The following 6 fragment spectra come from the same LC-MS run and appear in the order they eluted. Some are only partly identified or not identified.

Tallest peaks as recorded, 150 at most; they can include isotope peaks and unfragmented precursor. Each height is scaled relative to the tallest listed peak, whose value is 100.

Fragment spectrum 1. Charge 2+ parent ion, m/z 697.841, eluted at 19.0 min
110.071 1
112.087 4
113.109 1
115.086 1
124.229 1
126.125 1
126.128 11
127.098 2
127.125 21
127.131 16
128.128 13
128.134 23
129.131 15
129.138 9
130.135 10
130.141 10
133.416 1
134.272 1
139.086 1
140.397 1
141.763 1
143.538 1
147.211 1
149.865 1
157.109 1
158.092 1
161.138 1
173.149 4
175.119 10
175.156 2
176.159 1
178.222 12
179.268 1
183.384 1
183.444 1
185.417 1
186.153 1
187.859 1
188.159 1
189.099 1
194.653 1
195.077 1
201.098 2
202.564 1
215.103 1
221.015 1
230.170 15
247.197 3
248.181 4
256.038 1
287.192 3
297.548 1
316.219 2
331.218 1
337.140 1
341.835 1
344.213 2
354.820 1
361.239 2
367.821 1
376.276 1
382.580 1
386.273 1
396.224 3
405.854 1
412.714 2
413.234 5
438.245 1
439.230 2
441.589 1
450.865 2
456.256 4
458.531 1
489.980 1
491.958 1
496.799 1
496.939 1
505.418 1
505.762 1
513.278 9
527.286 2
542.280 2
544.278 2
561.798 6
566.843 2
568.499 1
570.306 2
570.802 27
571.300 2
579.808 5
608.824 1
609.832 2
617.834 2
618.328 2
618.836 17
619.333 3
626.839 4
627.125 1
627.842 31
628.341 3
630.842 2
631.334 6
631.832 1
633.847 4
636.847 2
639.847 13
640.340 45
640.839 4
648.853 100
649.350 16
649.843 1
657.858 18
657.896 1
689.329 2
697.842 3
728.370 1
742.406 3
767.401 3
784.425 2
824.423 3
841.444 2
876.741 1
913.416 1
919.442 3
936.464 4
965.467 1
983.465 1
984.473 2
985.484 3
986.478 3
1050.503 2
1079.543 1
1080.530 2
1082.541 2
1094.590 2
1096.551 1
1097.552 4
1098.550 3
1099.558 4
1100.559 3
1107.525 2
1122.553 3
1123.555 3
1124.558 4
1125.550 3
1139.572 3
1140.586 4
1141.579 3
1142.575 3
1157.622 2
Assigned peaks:
  175.119 y1 +R
  456.256 y4 +PPS
  513.278 y5 +G
  287.192 b1 +(tmt)-G
  344.213 b2 +G
  157.109 y1-H2O
  158.092 y1-NH3
  438.245 y4-H2O
  439.230 y4-NH3
  505.762 y11-H3PO4(2+)
  413.234 b3-H3PO4
  784.425 b7-H3PO4
  841.444 b8-H3PO4
  561.798 b11-H3PO4(2+)
  316.219 a2
  648.853 precursor-H3PO4(2+)
  689.329 precursor-NH3(2+)
  697.842 precursor(2+)
  112.087 R-NH3 immonium
  230.170 whole tag
  126.125 reporter
  126.128 reporter
  127.125 reporter
  127.131 reporter
  128.128 reporter
  128.134 reporter
  129.131 reporter
  129.138 reporter
  130.135 reporter
  130.141 reporter
  649.350 precursor-H3PO4(2+) iso1
Candidates: {"(tmt)-GGS(ph)GGTRGPPSR": "probable", "(tmt)-GGSGGT(ph)RGPPSR": "unlikely"}
Too few site-determining ions to place the modification firmly.
Modified residues: a TMT 6/10/11-plex tag on the N-terminus and phosphorylation on S3
Order taken from the database: S3-R7, P9-S11

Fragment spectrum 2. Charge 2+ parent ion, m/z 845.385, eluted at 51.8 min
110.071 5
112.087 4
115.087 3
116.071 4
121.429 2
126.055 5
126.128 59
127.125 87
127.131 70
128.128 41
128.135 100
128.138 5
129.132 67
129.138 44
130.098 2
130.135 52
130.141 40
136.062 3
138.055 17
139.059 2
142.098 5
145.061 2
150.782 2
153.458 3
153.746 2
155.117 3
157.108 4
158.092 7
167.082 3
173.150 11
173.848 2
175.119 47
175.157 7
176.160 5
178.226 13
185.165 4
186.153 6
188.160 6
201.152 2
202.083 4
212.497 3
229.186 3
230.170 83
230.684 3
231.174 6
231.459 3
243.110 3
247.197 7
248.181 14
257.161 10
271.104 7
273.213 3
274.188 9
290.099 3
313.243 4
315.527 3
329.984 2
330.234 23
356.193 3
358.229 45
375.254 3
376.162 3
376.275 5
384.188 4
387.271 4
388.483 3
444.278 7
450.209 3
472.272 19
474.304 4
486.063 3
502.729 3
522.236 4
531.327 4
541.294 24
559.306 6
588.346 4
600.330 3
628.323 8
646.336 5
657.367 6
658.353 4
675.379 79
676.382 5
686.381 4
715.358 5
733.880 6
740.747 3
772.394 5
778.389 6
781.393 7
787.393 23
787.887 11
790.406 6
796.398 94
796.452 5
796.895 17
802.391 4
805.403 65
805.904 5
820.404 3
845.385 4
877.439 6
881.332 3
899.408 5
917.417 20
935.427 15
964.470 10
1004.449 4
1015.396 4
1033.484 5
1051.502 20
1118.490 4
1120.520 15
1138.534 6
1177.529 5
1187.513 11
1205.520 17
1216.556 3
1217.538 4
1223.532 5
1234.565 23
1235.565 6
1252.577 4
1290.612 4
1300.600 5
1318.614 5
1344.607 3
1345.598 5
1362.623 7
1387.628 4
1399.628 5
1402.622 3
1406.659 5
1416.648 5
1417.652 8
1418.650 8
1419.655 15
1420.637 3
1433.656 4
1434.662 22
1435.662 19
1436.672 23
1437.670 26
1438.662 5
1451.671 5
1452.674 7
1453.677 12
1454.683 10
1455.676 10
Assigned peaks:
  175.119 y1 +R
  274.188 y2 +V
  387.271 y3 +I
  474.304 y4 +S
  531.327 y5 +G
  588.346 y6 +G
  675.379 y7 +S
  790.406 y8 +D
  877.439 y9 +S
  964.470 y10 +S
  1051.502 y11 +S
  358.229 b1 +(tmt)-Q
  472.272 b2 +N
  1015.396 b7
  157.108 y1-H2O
  158.092 y1-NH3
  257.161 y2-NH3
  657.367 y7-H2O
  658.353 y7-NH3
  772.394 y8-H2O
  1033.484 y11-H2O
  1120.520 y12-H3PO4
  1234.565 y13-H3PO4
  541.294 b3-H3PO4
  628.323 b4-H3PO4
  715.358 b5-H3PO4
  802.391 b6-H3PO4
  917.417 b7-H3PO4
  1004.449 b8-H3PO4
  1118.490 b10-H3PO4
  1205.520 b11-H3PO4
  1318.614 b12-H3PO4
  330.234 a1
  444.278 a2
  796.398 precursor-H3PO4(2+)
  845.385 precursor(2+)
  145.061 internal SG
  202.083 internal SGG
  290.099 internal SSD
  112.087 R-NH3 immonium
  230.170 whole tag
  126.128 reporter
  127.125 reporter
  127.131 reporter
  128.128 reporter
  128.135 reporter
  128.138 reporter
  129.132 reporter
  129.138 reporter
  130.135 reporter
  130.141 reporter
  231.174 whole tag iso1
  676.382 y7 iso1
  796.895 precursor-H3PO4(2+) iso1
  1235.565 y13-H3PO4 iso1
Candidates: {"(tmt)-QNS(ph)SSSDSGGSIVR": "likely", "(tmt)-QNSS(ph)SSDSGGSIVR": "unlikely", "(tmt)-QNSSS(ph)SDSGGSIVR": "unlikely"}
Too few site-determining ions to place the modification firmly.
Taxon: Mus musculus

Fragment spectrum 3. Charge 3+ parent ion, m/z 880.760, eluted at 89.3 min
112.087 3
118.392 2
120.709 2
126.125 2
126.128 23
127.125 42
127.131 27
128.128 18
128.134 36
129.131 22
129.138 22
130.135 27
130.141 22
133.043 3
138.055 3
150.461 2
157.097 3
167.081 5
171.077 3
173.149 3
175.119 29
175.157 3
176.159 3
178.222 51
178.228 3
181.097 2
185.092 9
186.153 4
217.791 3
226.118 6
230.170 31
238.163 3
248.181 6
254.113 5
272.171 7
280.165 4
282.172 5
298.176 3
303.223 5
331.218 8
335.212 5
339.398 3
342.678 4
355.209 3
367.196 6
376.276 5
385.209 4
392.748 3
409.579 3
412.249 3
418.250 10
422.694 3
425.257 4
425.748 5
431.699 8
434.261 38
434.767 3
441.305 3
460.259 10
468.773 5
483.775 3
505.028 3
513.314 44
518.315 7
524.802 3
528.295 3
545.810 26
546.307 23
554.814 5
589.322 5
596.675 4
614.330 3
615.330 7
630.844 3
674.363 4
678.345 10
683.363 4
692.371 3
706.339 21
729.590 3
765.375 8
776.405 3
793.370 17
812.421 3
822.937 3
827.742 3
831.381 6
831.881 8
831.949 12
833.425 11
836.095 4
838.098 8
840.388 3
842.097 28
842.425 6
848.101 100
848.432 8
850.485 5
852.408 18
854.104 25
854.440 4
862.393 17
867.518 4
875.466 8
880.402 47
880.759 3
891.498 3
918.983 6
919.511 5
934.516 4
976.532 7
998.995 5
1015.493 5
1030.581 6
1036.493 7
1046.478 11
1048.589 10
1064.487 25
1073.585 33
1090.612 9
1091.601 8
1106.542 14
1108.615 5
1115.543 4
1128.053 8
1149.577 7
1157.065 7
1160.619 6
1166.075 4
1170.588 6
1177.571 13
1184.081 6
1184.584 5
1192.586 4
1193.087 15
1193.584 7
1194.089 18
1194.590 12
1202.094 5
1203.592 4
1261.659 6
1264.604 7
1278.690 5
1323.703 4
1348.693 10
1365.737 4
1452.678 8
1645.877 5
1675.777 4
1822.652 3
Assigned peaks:
  175.119 y1 +R
  513.314 y4 +PQI
  335.212 y5(2+) +R
  867.518 y7 +PT
  434.261 y7(2+)
  331.218 b1 +(tmt)-T
  418.250 b2 +S
  706.339 b4 +QC(cam)
  793.370 b5 +S
  1064.487 b8 +SPS
  1177.571 b9 +L
  1264.604 b10 +S
  1452.678 b12 +TS
  850.485 y7-NH3
  425.257 y7-H2O(2+)
  425.748 y7-NH3(2+)
  468.773 y8-H3PO4(2+)
  1090.612 y10-H3PO4
  545.810 y10-H3PO4(2+)
  589.322 y11-H3PO4(2+)
  1278.690 y12-H3PO4
  683.363 y13-H3PO4(2+)
  831.949 y16-H3PO4(2+)
  875.466 y17-H3PO4(2+)
  918.983 y18-H3PO4(2+)
  998.995 y19-H3PO4(2+)
  1106.542 y21-H3PO4(2+)
  528.295 b3-H2O
  862.393 b6-H2O
  1046.478 b8-H2O
  1675.777 b15-H3PO4
  1015.493 b18-H3PO4(2+)
  1128.053 b20-H3PO4(2+)
  303.223 a1
  518.315 a3
  678.345 a4
  765.375 a5
  1036.493 a8
  1149.577 a9
  848.101 precursor-H3PO4(3+)
  880.759 precursor(3+)
  157.097 internal SP-CO
  167.081 internal SP-H2O
  185.092 internal SP
  226.118 internal PQ
  280.165 internal PSL-H2O
  298.176 internal PSL
  355.209 internal PTR
  385.209 internal SPSL
  112.087 R-NH3 immonium
  133.043 C(cam) immonium
  230.170 whole tag
  126.125 reporter
  126.128 reporter
  127.125 reporter
  127.131 reporter
  128.128 reporter
  128.134 reporter
  129.131 reporter
  129.138 reporter
  130.135 reporter
  130.141 reporter
  434.767 y7(2+) iso1
  546.307 y10-H3PO4(2+) iso1
  848.432 precursor-H3PO4(3+) iso1
Candidates: {"(tmt)-TSQC(cam)SSPSLSTSPGS(ph)PTRPQIR": "likely", "(tmt)-TSQC(cam)SSPSLSTS(ph)PGSPTRPQIR": "unlikely"}
Too few site-determining ions to place the modification firmly.
Taxon: Mus musculus

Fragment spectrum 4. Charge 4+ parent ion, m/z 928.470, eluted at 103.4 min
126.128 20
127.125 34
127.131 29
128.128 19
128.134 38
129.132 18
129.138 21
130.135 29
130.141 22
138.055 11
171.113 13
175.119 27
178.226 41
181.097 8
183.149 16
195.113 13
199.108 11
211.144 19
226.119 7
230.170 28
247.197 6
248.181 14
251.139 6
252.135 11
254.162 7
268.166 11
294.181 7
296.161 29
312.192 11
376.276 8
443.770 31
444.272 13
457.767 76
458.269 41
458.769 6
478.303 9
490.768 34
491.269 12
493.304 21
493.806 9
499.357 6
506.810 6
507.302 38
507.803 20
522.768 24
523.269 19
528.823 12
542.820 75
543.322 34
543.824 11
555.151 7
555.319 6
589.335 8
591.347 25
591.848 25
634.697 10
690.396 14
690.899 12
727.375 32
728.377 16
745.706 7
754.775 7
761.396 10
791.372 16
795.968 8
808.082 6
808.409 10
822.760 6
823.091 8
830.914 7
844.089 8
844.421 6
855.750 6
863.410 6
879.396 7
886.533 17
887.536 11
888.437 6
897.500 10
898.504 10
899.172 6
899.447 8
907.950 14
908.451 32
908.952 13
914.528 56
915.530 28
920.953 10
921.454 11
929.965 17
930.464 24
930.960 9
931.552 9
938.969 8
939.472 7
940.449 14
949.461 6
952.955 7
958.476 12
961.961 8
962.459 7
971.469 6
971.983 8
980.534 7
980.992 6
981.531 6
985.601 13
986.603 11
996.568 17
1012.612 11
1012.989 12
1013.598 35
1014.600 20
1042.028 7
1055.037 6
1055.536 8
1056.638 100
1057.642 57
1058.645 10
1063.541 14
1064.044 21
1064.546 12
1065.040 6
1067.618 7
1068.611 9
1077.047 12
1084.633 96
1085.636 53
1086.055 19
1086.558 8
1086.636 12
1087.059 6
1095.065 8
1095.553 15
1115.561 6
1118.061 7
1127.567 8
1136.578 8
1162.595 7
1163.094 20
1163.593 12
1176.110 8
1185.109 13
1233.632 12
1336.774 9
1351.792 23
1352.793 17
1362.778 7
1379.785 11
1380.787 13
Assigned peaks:
  175.119 y1 +R
  791.372 y7
  522.768 y9(2+) +PR
  499.357 b2 +(tmt)-LR
  914.528 b6
  457.767 b6(2+)
  1013.598 b7 +V
  507.302 b7(2+)
  1084.633 b8 +A
  542.820 b8(2+)
  591.347 b9(2+) +P
  1379.785 b11 +PT
  690.396 b11(2+)
  1136.578 b30(3+)
  727.375 y7-CH4SO
  980.534 y9-CH4SO
  490.768 y9-CH4SO(2+)
  961.961 y18-H3PO4(2+)
  897.500 b6-NH3
  996.568 b7-NH3
  886.533 a6
  985.601 a7
  1056.638 a8
  1351.792 a11
  268.166 internal VAP
  294.181 internal TPL-H2O
  296.161 internal PPT
  312.192 internal TPL
  230.170 whole tag
  126.128 reporter
  127.125 reporter
  127.131 reporter
  128.128 reporter
  128.134 reporter
  129.132 reporter
  129.138 reporter
  130.135 reporter
  130.141 reporter
  458.269 b6(2+) iso1
  458.769 b6(2+) iso2
  491.269 y9-CH4SO(2+) iso1
  507.803 b7(2+) iso1
  523.269 y9(2+) iso1
  543.322 b8(2+) iso1
  543.824 b8(2+) iso2
  591.848 b9(2+) iso1
  690.899 b11(2+) iso1
  728.377 y7-CH4SO iso1
  887.536 a6 iso1
  898.504 b6-NH3 iso1
  915.530 b6 iso1
  962.459 y18-H3PO4(2+) iso1
  981.531 y9-CH4SO iso1
  986.603 a7 iso1
  1014.600 b7 iso1
  1057.642 a8 iso1
  1058.645 a8 iso2
  1085.636 b8 iso1
  1086.636 b8 iso2
  1352.793 a11 iso1
  1380.787 b11 iso1
Candidates: {"(tmt)-LRGTQEVAPPTPLTPTSHTANTS(ph)PRPVSGM(ox)ER": "possible", "(tmt)-LRGTQEVAPPTPLTPTS(ph)HTANTSPRPVSGM(ox)ER": "unlikely", "(tmt)-LRGTQEVAPPTPLTPT(ph)SHTANTSPRPVSGM(ox)ER": "unlikely", "(tmt)-LRGTQEVAPPTPLTPTSHT(ph)ANTSPRPVSGM(ox)ER": "unlikely"}
Too few site-determining ions to place the modification firmly.

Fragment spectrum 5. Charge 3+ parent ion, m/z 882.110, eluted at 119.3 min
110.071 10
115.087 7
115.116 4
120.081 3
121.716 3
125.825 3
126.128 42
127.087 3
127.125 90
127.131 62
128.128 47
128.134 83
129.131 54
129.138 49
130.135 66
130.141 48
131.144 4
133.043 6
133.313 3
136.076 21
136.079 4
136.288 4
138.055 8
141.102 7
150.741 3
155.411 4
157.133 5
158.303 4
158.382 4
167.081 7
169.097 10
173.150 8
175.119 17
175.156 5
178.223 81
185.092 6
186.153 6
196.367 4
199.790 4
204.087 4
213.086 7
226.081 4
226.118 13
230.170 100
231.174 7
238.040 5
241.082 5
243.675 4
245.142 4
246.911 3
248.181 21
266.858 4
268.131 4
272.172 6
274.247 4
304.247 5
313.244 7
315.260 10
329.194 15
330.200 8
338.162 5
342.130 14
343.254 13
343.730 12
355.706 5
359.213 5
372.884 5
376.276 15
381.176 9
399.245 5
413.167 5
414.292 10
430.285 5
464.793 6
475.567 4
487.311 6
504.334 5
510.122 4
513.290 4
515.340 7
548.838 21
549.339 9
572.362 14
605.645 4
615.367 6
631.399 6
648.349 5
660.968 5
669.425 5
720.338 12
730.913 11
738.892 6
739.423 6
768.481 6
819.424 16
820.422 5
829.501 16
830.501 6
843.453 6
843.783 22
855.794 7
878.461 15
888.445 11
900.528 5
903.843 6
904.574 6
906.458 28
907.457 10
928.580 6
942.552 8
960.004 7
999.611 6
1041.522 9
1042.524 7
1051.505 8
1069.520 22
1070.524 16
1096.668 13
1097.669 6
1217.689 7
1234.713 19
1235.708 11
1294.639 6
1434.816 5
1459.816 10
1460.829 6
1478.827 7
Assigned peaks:
  175.119 y1 +R
  329.194 y3 +PG
  343.730 y4(2+) +K(tmt)
  928.580 y6 +LE
  464.793 y6(2+)
  999.611 y7 +A
  1096.668 y8 +P
  548.838 y8(2+)
  343.254 b1 +(tmt)-L
  414.292 b2 +A
  515.340 b3 +T
  572.362 b4 +G
  819.424 b6 +SC(cam)
  906.458 b7 +S
  1069.520 b8 +Y
  1294.639 b10 +PQ
  669.425 y4-NH3
  399.245 y5-H2O(2+)
  739.423 y12-H3PO4(2+)
  888.445 b7-H2O
  1051.505 b8-H2O
  315.260 a1
  878.461 a7
  1041.522 a8
  768.481 internal PALEK(tmt)
  133.043 C(cam) immonium
  136.076 Y immonium
  230.170 whole tag
  126.128 reporter
  127.125 reporter
  127.131 reporter
  128.128 reporter
  128.134 reporter
  129.131 reporter
  129.138 reporter
  130.135 reporter
  130.141 reporter
  131.144 reporter
  231.174 whole tag iso1
  549.339 y8(2+) iso1
  820.422 b6 iso1
  907.457 b7 iso1
  1042.524 a8 iso1
  1070.524 b8 iso1
  1097.669 y8 iso1
Candidates: {"(tmt)-LATGSC(cam)SYPQSS(ph)PALEK(tmt)PGR": "probable", "(tmt)-LATGSC(cam)SYPQS(ph)SPALEK(tmt)PGR": "unlikely"}
Too few site-determining ions to place the modification firmly.
Modified residues: a TMT 6/10/11-plex tag on the N-terminus, carbamidomethylation on C6, phosphorylation on S12 and a TMT 6/10/11-plex tag on K17
Order taken from the database: S5-C6, P9-Q10, S11-S12, L15-E16, P18-G19

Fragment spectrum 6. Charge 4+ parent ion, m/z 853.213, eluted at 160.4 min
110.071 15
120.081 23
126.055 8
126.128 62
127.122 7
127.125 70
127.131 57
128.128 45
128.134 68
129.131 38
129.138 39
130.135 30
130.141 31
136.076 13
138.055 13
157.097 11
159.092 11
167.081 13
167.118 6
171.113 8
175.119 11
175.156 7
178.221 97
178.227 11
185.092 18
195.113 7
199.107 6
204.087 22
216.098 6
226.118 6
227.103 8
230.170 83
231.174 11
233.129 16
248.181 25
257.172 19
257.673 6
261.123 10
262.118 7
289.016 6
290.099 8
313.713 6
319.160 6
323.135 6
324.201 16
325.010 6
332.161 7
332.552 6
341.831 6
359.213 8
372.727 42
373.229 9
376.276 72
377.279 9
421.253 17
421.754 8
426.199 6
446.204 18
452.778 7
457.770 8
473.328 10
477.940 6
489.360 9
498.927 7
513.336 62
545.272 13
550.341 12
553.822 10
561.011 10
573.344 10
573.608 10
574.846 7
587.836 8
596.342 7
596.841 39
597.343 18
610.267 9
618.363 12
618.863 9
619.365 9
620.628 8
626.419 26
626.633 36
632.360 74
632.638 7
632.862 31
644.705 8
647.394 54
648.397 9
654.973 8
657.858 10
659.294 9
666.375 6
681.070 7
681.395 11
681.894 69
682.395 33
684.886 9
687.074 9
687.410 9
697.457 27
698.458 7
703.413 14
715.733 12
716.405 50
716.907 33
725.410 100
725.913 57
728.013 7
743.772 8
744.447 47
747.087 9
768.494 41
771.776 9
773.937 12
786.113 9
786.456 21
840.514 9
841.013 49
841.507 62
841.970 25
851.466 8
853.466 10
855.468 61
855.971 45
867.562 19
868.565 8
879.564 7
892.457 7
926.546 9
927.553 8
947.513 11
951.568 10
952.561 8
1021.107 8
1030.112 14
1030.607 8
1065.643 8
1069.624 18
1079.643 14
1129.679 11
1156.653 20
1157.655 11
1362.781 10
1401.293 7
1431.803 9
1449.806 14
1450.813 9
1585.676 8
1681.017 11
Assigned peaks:
  376.276 y1 +K(tmt)
  513.336 y2 +H
  257.172 y2(2+)
  626.419 y3 +L
  313.713 y3(2+)
  697.457 y4 +A
  768.494 y5 +A
  867.562 y6 +V
  1069.624 y8 +SD
  1156.653 y9 +S
  951.568 b5
  596.841 b8(2+) +PGS
  632.360 b9(2+) +A
  1362.781 b10 +V
  681.894 b10(2+)
  1449.806 b11 +S
  725.410 b11(2+)
  773.937 b12(2+) +P
  855.468 b13(2+) +Y
  947.513 b15(2+) +PS
  587.836 b8-H2O(2+)
  1431.803 b11-H2O
  716.405 b11-H2O(2+)
  157.097 internal SP-CO
  167.081 internal SP-H2O
  171.113 internal AV
  185.092 internal SP
  216.098 internal GSA
  233.129 internal PY-CO
  261.123 internal PY
  262.118 internal FN
  290.099 internal SSD
  332.161 internal PSF
  446.204 internal PSFN
  545.272 internal PSFNV
  110.071 H immonium
  120.081 F immonium
  136.076 Y immonium
  230.170 whole tag
  126.128 reporter
  127.122 reporter
  127.125 reporter
  127.131 reporter
  128.128 reporter
  128.134 reporter
  129.131 reporter
  129.138 reporter
  130.135 reporter
  130.141 reporter
  231.174 whole tag iso1
  257.673 y2(2+) iso1
  377.279 y1 iso1
  597.343 b8(2+) iso1
  632.862 b9(2+) iso1
  682.395 b10(2+) iso1
  698.458 y4 iso1
  716.907 b11-H2O(2+) iso1
  725.913 b11(2+) iso1
  855.971 b13(2+) iso1
  868.565 y6 iso1
  1157.655 y9 iso1
  1450.813 b11 iso1
Candidates: {"(tmt)-SYK(tmt)GGPGSAVSPYPSFNVSSDVAALHK(tmt)": "confident"}
Modified residues: a TMT 6/10/11-plex tag on the N-terminus, a TMT 6/10/11-plex tag on K3 and a TMT 6/10/11-plex tag on K27
Taxon: Mus musculus
Order taken from the database: S1-G5, P6-S8, P14-S15, F16-V18, S20-D21

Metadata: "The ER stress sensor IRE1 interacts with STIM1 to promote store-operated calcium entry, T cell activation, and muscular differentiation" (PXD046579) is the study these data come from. Material from Mus musculus was analysed. Sample conditions: strain: mouse embryonic fibroblasts; material: cells; medium: 25 mM glucose medium; extract: Fe-NTA phosphopeptide enrichment; mixed genotypes: IRE1 knockout and IRE1 knockout with IRE1-HA re-expression. Protein digestion was performed with trypsin. Fragment spectra were generated by HCD and measured on Orbitrap Fusion Lumos.